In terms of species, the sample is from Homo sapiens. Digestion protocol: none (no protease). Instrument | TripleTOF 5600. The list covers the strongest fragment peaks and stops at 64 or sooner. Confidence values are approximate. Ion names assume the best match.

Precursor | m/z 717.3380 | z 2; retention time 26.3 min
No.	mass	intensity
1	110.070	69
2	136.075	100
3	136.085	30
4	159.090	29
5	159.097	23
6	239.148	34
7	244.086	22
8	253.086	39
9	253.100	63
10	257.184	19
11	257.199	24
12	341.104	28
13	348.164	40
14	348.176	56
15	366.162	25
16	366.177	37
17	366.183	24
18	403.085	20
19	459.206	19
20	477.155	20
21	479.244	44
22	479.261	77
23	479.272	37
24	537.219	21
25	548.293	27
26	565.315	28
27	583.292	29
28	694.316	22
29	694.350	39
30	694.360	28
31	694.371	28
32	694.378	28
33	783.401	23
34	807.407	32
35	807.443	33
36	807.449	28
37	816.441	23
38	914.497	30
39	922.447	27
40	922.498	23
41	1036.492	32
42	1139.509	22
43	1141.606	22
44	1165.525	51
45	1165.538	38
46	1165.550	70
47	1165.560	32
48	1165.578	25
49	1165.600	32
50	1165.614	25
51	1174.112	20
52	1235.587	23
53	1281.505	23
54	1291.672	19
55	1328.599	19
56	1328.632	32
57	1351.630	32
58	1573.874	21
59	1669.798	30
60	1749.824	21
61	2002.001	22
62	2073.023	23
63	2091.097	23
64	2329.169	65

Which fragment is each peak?
b2 253.100, b3 366.177, b4 479.261, b6 694.350, b7 807.443, b8 922.447, b10 1165.550, b10^2+ 583.292, b11 1328.599, b3-H2O 348.164, b5-H2O 548.293, imm H 110.070, imm Y 136.075

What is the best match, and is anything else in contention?
#1 HDLLSQLDDQYS, 99%